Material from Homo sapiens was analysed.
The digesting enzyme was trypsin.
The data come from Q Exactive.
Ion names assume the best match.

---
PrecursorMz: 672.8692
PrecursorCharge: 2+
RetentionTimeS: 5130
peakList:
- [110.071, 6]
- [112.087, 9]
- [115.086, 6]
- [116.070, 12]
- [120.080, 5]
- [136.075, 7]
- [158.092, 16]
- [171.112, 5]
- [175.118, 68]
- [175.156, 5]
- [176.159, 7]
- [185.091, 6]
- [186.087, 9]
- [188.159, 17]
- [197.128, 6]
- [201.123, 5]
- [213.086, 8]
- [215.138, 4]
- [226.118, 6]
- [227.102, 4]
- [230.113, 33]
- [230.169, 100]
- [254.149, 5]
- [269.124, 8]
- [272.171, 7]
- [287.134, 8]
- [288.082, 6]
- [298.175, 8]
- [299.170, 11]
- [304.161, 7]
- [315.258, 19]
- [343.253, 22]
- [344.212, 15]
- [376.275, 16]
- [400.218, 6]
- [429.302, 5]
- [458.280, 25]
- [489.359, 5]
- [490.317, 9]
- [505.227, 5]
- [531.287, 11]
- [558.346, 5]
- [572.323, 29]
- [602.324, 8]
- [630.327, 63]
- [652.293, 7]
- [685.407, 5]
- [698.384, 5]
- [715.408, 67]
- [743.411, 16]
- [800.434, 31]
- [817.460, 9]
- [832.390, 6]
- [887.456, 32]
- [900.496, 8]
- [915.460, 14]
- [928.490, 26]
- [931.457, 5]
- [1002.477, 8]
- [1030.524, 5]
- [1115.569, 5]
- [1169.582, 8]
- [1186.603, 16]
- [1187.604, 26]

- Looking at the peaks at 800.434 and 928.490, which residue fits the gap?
  A residue mass of 128.059, that of glutamine (Q), matches the observed gap of 128.056.

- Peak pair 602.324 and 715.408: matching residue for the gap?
  Between the peaks lies a gap of 113.084, matching leucine or isoleucine (L/I), for which the residue mass is 113.084.

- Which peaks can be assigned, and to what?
  y1 175.118, y2 304.161, y5 602.324, y6 715.408, y8 887.456, y9 1002.477, b1 343.253, b2 458.280, b4 630.327, b5 743.411, b6 800.434, b7 928.490, y1-NH3 158.092, y2-NH3 287.134, y3-NH3 400.218, y6-NH3 698.384, a1 315.258, a7 900.496, internal LG 171.112, internal GQ 186.087, internal DGD 288.082, internal LGQ 299.170, imm R-NH3 112.087, intact tag 230.169

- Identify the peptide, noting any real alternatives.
  1. [TMT6plex]-LDGDLGQIER (firm)

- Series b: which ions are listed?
  b1, b2, b4, b5, b6 and b7.

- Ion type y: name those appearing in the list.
  y1, y2, y5, y6, y8 and y9.

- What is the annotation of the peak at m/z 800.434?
  The ion observed at m/z 800.434 is b6. It represents the first 6 residues (LDGDLG), charge 1+.

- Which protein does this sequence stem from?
  Envoplakin (EVPL, Q92817), residues 534 to 543.